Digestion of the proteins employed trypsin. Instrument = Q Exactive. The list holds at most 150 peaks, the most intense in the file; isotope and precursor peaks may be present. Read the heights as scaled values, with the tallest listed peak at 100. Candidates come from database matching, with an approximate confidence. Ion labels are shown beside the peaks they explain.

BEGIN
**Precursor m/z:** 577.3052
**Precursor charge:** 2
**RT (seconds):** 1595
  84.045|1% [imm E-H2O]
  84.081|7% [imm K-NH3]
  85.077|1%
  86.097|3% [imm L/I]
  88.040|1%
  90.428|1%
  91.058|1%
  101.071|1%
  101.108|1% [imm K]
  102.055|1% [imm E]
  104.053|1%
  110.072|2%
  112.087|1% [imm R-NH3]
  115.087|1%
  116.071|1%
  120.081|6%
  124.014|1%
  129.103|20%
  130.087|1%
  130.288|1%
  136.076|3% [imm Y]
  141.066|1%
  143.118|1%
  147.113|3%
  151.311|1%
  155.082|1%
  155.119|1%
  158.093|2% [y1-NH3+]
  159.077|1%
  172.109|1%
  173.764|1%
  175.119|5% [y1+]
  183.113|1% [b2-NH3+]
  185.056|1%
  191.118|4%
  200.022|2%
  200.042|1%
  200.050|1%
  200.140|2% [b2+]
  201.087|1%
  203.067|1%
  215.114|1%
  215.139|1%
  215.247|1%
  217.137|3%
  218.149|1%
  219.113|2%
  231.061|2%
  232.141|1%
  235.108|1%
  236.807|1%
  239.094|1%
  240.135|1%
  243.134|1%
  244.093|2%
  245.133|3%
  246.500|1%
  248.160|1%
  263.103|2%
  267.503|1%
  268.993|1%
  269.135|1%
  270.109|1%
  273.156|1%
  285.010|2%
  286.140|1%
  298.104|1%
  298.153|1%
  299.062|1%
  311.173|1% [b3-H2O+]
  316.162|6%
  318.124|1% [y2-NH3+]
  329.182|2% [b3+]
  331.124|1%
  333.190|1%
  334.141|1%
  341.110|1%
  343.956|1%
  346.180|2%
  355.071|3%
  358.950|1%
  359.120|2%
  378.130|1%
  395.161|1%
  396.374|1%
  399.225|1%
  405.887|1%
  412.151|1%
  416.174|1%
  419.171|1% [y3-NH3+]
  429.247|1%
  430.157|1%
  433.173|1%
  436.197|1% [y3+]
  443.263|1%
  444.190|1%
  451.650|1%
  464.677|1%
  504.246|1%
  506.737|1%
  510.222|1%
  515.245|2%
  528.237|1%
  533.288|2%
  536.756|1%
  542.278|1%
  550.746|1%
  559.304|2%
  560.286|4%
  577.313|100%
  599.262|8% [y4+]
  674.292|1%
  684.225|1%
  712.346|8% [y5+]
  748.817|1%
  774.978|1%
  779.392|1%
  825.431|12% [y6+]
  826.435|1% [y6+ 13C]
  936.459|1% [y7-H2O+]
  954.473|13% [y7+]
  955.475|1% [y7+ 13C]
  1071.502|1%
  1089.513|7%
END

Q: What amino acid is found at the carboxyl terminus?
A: Arginine, written R.

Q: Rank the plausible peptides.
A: AKELIYTC[Carbamidomethyl]R
P(correct): 99%
Close rivals: none

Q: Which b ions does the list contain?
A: b2 and b3.

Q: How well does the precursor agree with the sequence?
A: theoretical_mz=577.3053; error=-0.2 ppm.